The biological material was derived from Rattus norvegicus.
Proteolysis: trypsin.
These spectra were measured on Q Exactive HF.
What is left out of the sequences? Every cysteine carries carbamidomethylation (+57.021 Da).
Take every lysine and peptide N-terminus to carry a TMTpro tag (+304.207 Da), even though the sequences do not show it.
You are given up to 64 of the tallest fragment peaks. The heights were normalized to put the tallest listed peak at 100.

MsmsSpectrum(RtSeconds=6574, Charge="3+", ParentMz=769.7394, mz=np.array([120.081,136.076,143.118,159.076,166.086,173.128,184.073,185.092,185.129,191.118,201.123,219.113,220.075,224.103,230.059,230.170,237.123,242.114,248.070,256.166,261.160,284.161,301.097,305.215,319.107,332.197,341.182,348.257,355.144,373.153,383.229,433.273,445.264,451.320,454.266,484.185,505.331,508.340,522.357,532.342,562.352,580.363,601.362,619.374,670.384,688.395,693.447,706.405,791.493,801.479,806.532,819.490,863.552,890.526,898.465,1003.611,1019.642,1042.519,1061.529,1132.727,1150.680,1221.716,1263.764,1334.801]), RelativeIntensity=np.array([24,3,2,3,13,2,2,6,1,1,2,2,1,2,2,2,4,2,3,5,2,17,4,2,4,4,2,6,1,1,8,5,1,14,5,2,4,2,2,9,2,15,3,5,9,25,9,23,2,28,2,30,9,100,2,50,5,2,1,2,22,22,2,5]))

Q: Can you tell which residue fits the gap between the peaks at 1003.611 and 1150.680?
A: gap=147.069; residue=phenylalanine (F); residue mass=147.068

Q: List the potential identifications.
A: GAVSSLALFALMGTTVCSAF, probability 0.99

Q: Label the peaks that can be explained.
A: Imm-F at 120.081, GT internal at 159.076, y1 at 166.086, SL-CO internal at 173.128, LA internal at 185.129, SL internal at 201.123, y2-H2O at 219.113, CS-CO internal at 220.075, CS-H2O internal at 230.059, y2 at 237.123, CS internal at 248.070, LF internal at 261.160, CSA-H2O internal at 301.097, intact tag at 305.215, CSA internal at 319.107, ALF internal at 332.197, b2 at 433.273, y4 at 484.185, b3 at 532.342, b4-H2O at 601.362, b4 at 619.374, b5-H2O at 688.395, b5 at 706.405, a6 at 791.493, b6-H2O at 801.479, b6 at 819.490, b7 at 890.526, b8 at 1003.611, b9 at 1150.680, b10 at 1221.716, b11 at 1334.801

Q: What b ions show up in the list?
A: b2, b3, b4, b5, b6, b7, b8, b9, b10 and b11.